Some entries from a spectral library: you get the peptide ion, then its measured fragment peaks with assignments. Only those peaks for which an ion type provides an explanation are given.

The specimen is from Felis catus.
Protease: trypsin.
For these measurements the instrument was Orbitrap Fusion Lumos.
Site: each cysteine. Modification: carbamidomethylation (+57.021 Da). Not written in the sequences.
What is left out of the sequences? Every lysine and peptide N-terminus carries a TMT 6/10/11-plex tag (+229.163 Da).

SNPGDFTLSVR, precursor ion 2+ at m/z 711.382
[
120.08 : 6% [imm F]
158.09 : 9% [y1-NH3]
175.12 : 45% [y1]
230.17 : 100% [whole tag]
317.20 : 12% [b1]
361.22 : 7% [y3]
403.25 : 7% [a2]
431.25 : 12% [b2]
575.35 : 5% [y5]
700.34 : 27% [b5]
702.38 : 13% [precursor-H2O++]
702.88 : 19% [precursor-H2O++ iso1]
722.42 : 24% [y6]
847.41 : 11% [b6]
948.45 : 13% [b7]
991.52 : 25% [y9]
1247.65 : 8% [b10]
]
Confidence in the match: near certain

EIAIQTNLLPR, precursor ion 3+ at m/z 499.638
[
101.07 : 8% [imm Q]
112.09 : 2% [imm R-NH3]
158.09 : 3% [y1-NH3]
175.12 : 15% [y1]
230.17 : 42% [whole tag]
255.14 : 12% [y2-NH3]
272.17 : 18% [y2]
329.18 : 2% [TNL internal]
331.22 : 2% [a1]
359.21 : 10% [b1]
368.23 : 2% [y3-NH3]
385.25 : 13% [y3]
444.30 : 3% [a2]
472.30 : 28% [b2]
515.34 : 10% [a3]
543.33 : 100% [b3]
595.35 : 2% [y5-NH3]
612.38 : 16% [y5]
628.42 : 2% [a4]
656.42 : 38% [b4]
695.42 : 2% [y6-H2O]
696.40 : 3% [y6-NH3]
713.43 : 29% [y6]
784.47 : 8% [b5]
823.47 : 4% [y7-H2O]
824.46 : 9% [y7-NH3]
841.49 : 9% [y7]
867.52 : 2% [b6-H2O]
885.52 : 2% [b6]
]
Confidence in the match: near certain

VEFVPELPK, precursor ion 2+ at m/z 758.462
[
120.08 : 3% [imm F]
199.11 : 2% [PE-CO internal]
227.10 : 6% [PE internal]
230.17 : 45% [whole tag]
277.12 : 2% [EF internal]
301.24 : 16% [a1]
329.24 : 22% [b1]
340.19 : 4% [PEL internal]
376.19 : 2% [EFV internal]
376.27 : 12% [y1]
430.29 : 7% [a2]
458.28 : 47% [b2]
473.33 : 87% [y2]
577.35 : 14% [a3]
586.41 : 21% [y3]
605.35 : 84% [b3]
676.42 : 17% [a4]
697.44 : 1% [y4-H2O]
704.42 : 75% [b4]
715.45 : 3% [y4]
749.45 : 5% [precursor-H2O++]
794.49 : 2% [y5-H2O]
801.47 : 2% [b5]
812.50 : 100% [y5]
902.52 : 4% [a6]
911.57 : 13% [y6]
930.51 : 25% [b6]
1015.60 : 4% [a7]
1043.59 : 17% [b7]
1058.64 : 10% [y7]
1187.68 : 9% [y8]
]
Confidence in the match: near certain

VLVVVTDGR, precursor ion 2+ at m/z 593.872
[
112.09 : 3% [imm R-NH3]
158.09 : 7% [y1-NH3]
175.12 : 7% [y1]
199.14 : 1% [VV internal]
201.12 : 1% [VT internal]
213.16 : 2% [LV internal]
215.11 : 6% [y2-NH3]
230.17 : 28% [whole tag]
232.14 : 100% [y2]
301.24 : 16% [a1]
312.23 : 2% [LVV internal]
329.24 : 29% [b1]
330.14 : 4% [y3-NH3]
347.17 : 2% [y3]
414.33 : 2% [a2]
415.22 : 1% [VVTD internal]
431.19 : 4% [y4-NH3]
442.32 : 23% [b2]
448.21 : 2% [y4]
513.39 : 3% [a3]
530.26 : 1% [y5-NH3]
541.39 : 31% [b3]
547.28 : 4% [y5]
584.86 : 6% [precursor-H2O++]
612.46 : 2% [a4]
629.33 : 1% [y6-NH3]
640.46 : 38% [b4]
646.35 : 8% [y6]
739.52 : 19% [b5]
745.42 : 15% [y7]
840.57 : 5% [b6]
858.50 : 30% [y8]
937.59 : 3% [b7-H2O]
955.60 : 42% [b7]
1012.61 : 2% [b8]
]
Confidence in the match: near certain